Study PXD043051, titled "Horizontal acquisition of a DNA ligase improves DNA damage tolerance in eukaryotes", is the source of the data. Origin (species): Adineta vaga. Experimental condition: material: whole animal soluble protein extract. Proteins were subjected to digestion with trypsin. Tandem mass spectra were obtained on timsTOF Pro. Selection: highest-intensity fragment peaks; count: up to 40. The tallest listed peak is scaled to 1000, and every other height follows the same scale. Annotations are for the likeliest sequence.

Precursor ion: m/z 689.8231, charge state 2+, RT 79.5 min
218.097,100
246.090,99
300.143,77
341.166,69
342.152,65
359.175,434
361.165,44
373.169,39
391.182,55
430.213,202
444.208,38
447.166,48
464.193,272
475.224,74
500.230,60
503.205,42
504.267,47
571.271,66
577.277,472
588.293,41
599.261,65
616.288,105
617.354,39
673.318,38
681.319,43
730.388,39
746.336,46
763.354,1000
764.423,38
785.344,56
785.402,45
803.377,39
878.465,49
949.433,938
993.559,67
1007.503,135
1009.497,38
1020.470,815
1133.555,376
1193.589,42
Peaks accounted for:
218.097: a2
246.090: b2
341.166: b3-H2O
342.152: b3-NH3
359.175: b3
430.213: b4
447.166: y3-NH3
464.193: y3
475.224: y6 2+
577.277: y4
588.293: a5
599.261: b5-NH3
616.288: b5
746.336: y5-NH3
763.354: y5
785.344: b6-NH3
949.433: y6
1020.470: y7
1133.555: y8
Candidate: NMLAWWLC[Carbamidomethyl]ER (very high, 99%)
Formula: C62H91N17O15S2
Precursor mass error: -0.4 ppm
Share of listed intensity explained: 83%
Bond coverage: 6 of 9
Observed mass: 1377.632 Da